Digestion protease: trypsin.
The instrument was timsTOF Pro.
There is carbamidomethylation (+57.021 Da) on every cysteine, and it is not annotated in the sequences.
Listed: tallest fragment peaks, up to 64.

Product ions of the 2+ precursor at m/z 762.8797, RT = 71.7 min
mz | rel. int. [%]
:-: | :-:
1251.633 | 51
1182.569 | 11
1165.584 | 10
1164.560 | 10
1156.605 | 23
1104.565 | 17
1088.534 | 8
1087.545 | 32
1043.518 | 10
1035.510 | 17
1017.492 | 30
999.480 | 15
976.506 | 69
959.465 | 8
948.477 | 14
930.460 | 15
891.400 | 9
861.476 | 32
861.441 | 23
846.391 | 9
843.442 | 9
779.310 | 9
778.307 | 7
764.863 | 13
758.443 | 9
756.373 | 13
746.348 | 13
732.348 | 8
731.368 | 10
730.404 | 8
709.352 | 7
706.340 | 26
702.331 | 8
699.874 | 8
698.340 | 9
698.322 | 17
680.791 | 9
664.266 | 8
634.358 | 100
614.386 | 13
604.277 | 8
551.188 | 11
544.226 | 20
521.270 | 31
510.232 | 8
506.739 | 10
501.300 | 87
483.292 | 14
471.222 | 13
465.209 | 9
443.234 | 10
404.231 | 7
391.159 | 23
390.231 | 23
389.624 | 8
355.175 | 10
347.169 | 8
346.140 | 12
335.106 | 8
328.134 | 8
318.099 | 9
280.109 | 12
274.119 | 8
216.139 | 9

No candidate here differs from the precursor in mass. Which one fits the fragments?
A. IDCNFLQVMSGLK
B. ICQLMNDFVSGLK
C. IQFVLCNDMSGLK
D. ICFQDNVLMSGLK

D

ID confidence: good
Close rivals: ICFQDNLVMSGLK - speculative
Peak annotations (best match): y(8) at 861.476, y(9) at 976.506, y(10) at 1104.565, y(11) at 1251.633, y(12)++ at 706.340, b(2) at 274.119, b(5) at 664.266, b(6) at 778.307, y(7)-NH3 at 730.404, y(9)-NH3 at 959.465, y(10)-NH3 at 1087.545, internal FQD at 391.159, internal CFQD at 551.188